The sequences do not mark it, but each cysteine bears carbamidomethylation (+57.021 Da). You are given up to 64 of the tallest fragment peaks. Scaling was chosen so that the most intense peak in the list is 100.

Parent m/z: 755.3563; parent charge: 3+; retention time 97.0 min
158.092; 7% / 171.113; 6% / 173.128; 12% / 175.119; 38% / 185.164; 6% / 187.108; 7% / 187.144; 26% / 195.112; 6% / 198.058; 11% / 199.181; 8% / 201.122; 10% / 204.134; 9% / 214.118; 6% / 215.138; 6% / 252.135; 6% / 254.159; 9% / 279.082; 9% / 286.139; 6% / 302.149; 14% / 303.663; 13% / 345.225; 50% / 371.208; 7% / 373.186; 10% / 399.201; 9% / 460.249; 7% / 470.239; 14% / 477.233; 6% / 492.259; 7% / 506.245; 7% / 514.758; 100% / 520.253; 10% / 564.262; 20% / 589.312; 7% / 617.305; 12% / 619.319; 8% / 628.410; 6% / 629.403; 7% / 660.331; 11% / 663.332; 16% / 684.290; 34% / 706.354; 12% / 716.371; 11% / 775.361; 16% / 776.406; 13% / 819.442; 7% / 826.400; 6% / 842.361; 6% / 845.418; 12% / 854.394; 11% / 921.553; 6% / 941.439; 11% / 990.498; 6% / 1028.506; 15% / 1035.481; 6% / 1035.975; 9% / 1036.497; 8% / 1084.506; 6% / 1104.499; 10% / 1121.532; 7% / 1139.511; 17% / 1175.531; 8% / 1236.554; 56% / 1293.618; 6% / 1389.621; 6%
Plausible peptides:
  PPGFAFVEFEDPRDAEDAVR	99%
Mods: none | Elemental formula: C102H146N26O33 | Monoisotopic mass: 2263.0546 Da | Share of listed intensity explained: 61% | Cleavages seen: 14 of 19 | Protein: Serine/arginine-rich splicing factor 7 (SRSF7, Q16629) | Taxon: Homo sapiens | Precursor neutral mass: 2263.047 Da | Residues the ladder does not order: F9-E10, P12-R13, A15-E16, A18-V19
Peak assignments:
175.119,y1 +R
345.225,y3 +AV
460.249,y4 +D
660.331,y6 +AE
775.361,y7 +D
1028.506,y9 +PR
514.758,y9(2+)
1035.481,y18(2+)
195.112,b2 +PP
252.135,b3 +G
399.201,b4 +F
470.239,b5 +A
617.305,b6 +F
716.371,b7 +V
845.418,b8 +E
1121.532,b10 +FE
1236.554,b11 +D
158.092,y1-NH3
506.245,y9-NH3(2+)
371.208,a4
589.312,a6
171.113,internal AV
254.159,internal PR
286.139,internal DAV
302.149,internal PGF
373.186,internal PGFA
520.253,internal PGFAF
619.319,internal PGFAFV
684.290,internal PRDAED
1035.975,y18(2+)+i

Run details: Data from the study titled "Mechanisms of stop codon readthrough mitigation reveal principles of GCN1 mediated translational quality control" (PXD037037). Organisms in this study: Caenorhabditis elegans and Homo sapiens. The protein sample was treated with trypsin for digestion. Precursors were fragmented using HCD; instrument: Q Exactive HF.